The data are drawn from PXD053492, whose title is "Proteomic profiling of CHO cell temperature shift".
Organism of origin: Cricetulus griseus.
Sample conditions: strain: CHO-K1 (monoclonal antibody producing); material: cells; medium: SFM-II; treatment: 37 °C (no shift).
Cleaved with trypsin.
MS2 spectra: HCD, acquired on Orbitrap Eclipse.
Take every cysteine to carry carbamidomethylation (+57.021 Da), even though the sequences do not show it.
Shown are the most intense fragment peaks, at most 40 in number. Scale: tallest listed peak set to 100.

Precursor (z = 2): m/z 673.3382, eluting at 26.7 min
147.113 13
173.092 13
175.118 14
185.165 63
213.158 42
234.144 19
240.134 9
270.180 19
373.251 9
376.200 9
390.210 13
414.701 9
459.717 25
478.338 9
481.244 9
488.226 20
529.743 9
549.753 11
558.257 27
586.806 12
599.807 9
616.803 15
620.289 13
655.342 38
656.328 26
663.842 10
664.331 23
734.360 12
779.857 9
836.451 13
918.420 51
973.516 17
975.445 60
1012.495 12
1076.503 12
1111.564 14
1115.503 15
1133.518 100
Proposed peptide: IVGTGPSNTESQR (high)
Mods: none
Formula: C54H92N18O22
Explained intensity: 65%
Backbone bonds with an ion: 8 of 12
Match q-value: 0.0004
Residues whose order the peaks leave open: P6-N8, T9-E10, S11-Q12
Fragment ions:
m/z 175.118: y1
m/z 390.210: y3
m/z 620.289: y5
m/z 918.420: y8
m/z 459.717: y8(2+)
m/z 975.445: y9
m/z 488.226: y9(2+)
m/z 1076.503: y10
m/z 1133.518: y11
m/z 616.803: y12(2+)
m/z 213.158: b2
m/z 270.180: b3
m/z 529.743: y10-H2O(2+)
m/z 1115.503: y11-H2O
m/z 558.257: y11-H2O(2+)
m/z 185.165: a2
m/z 664.331: precursor-H2O(2+)